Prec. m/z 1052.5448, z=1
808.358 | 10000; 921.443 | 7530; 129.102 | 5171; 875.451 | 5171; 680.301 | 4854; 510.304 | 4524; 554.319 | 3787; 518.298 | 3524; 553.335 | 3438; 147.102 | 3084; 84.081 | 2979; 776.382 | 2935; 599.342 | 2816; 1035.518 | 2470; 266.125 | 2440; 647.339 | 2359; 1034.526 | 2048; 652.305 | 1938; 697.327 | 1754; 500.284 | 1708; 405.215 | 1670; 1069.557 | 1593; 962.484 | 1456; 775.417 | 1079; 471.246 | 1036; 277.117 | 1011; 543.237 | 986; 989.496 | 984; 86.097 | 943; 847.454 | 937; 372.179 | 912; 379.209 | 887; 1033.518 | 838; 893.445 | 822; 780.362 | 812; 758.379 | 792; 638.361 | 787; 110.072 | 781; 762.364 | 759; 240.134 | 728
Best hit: AEDVQHQIL
Probability correct: 0.90
Runners-up: -
Modified residues: none | Formula: C45H73N13O16 | Calculated monoisotopic mass: 1051.5298 Da | Bond coverage: 5 of 8 | Measured neutral mass: 1051.538 Da
Identified fragments: b7 808.358; b8 921.443; b6 680.301; y4 510.304; parent-17 1035.518; parent-18 1034.526; a6 652.305; b5 543.237; immonium L/I 86.097; int. HQI 379.209; a8 893.445; a7 780.362; y5 638.361; immonium H 110.072

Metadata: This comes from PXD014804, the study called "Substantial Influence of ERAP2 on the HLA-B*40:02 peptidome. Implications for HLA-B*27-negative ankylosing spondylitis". Derived from Homo sapiens. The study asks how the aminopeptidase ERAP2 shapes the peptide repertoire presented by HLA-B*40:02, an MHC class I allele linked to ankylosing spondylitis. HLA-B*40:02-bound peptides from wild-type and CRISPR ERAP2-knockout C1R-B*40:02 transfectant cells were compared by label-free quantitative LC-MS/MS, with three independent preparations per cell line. Recorded for this sample: strain: HMy2.C1R transfected with HLA-B*40:02; material: B lymphoblastoid cells; extract: HLA class I-bound peptides (W6/32 immunoaffinity, acid elution). Protease treatment was omitted before the peptides were measured. The measurements used Q Exactive as the mass spectrometer and HCD for fragmentation.